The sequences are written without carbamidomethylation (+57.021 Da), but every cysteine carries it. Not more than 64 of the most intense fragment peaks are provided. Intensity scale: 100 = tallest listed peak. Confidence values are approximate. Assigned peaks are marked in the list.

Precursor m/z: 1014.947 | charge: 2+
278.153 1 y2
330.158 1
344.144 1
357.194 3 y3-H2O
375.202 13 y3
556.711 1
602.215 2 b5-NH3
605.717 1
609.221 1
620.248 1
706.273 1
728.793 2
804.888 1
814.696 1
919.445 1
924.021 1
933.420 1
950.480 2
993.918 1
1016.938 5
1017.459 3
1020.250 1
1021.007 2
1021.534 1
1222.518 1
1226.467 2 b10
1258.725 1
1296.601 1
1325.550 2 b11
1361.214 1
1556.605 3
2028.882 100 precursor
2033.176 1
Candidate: RMDSEDVYDDVETVPMK
Certainty: 90%
Competing matches: none
Modified residues: none
Chemical formula: C84H133N21O33S2
Calculated mass: 2027.8816 Da
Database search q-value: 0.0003
Protein match: Prominin-1 (Prom1, O54990)
Residues: 823-839
Protein's organism: Mus musculus
Residues the ladder does not order: R1-D10, E12-V14, M16-K17

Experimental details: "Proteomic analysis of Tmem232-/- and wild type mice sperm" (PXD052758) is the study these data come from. Source species: Mus musculus. Sample details: material: sperm from caudal epididymis; time: 8 weeks old; multiplexed genotypes: Tmem232 knockout and wild type. Cleavage enzyme: trypsin. MS used: timsTOF Pro. These are deconvoluted peaks, so an ion of higher charge, the precursor included, can appear at its 1+ m/z.